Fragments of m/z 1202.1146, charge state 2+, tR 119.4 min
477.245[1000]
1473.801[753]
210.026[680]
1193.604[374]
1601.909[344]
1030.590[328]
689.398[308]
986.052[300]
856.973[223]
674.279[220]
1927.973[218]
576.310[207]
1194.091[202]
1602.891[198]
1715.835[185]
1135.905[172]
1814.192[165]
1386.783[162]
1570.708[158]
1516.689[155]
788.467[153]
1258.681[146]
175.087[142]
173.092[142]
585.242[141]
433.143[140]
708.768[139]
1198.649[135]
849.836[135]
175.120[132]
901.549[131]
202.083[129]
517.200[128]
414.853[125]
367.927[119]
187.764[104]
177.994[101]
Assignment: AMDDAGLQKSQIDEIVLVGGSTR
Confidence in the match: 0.99
Not ruled out: none found
Mods: none | Elemental formula: C100H171N29O37S | Explained intensity: 60% | Cleavages seen: 13 of 22 | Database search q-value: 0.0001 | Precursor neutral mass: 2402.215 Da
Interpreted peaks:
y1: 175.120
y5: 477.245
y6: 576.310
y7: 689.398
y8: 788.467
y9: 901.549
y10: 1030.590
y12: 1258.681
y13: 1386.783
y14: 1473.801
y15: 1601.909
y19++: 986.052
b4: 433.143
b7: 674.279
y16-NH3++: 856.973
a2: 175.087
prec-NH3++: 1193.604
int GGS: 202.083

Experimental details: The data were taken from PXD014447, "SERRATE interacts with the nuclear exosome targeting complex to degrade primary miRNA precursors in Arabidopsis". Organism of origin: Arabidopsis thaliana. Proteins were proteolysed with trypsin. Acquisition instrument: Q Exactive.